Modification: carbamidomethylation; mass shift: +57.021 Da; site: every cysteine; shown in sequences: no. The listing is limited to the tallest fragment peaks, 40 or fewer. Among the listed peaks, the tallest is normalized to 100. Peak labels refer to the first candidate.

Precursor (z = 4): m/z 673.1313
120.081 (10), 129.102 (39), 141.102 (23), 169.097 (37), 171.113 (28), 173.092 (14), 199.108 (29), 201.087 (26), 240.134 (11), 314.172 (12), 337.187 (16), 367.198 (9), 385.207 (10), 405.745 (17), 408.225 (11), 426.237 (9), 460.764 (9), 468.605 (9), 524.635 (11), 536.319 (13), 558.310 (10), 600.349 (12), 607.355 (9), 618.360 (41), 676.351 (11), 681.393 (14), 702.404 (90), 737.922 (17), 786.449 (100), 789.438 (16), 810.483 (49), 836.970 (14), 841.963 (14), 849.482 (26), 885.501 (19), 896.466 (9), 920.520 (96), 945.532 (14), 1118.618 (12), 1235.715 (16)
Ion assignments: [(141.102, "internal-PA-CO"), (169.097, "internal-PA"), (171.113, "internal-PT-CO"), (173.092, "a2"), (199.108, "internal-PT"), (201.087, "b2"), (240.134, "internal-APA"), (314.172, "b3"), (337.187, "internal-PAPA"), (367.198, "b4-H2O"), (385.207, "b4"), (405.745, "y8 2+"), (408.225, "internal-PAPAA"), (426.237, "internal-PAEK"), (460.764, "b10 2+"), (468.605, "y14 3+"), (524.635, "y16 3+"), (600.349, "y6"), (618.360, "y12 2+"), (681.393, "b7"), (702.404, "y14 2+"), (737.922, "y15 2+"), (786.449, "y16 2+"), (810.483, "y8"), (836.970, "y17 2+"), (849.482, "b9"), (885.501, "y18 2+"), (920.520, "b10"), (1118.618, "b12"), (1235.715, "y12")]
Peptide: AEIAKPAPAAPTPAPAPAEKPLAAPSVR (0.90)
Mods: none; Calculated monoisotopic mass: 2688.4963 Da; Backbone bonds with an ion: 13 of 27; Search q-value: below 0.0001; Neutral mass: 2688.496 Da; Order not shown by the fragments: A1-E2, K5-A7, P8-A9, P15-A16, P17-K20, P21-L22, A23-R28

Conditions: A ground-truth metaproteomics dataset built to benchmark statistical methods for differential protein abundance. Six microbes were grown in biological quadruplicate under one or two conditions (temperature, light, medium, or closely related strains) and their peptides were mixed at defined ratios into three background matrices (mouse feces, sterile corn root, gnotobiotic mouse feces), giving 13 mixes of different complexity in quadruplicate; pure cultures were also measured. The proteins were cleaved with trypsin. MS2 spectra: HCD, acquired on Orbitrap Exploris 480.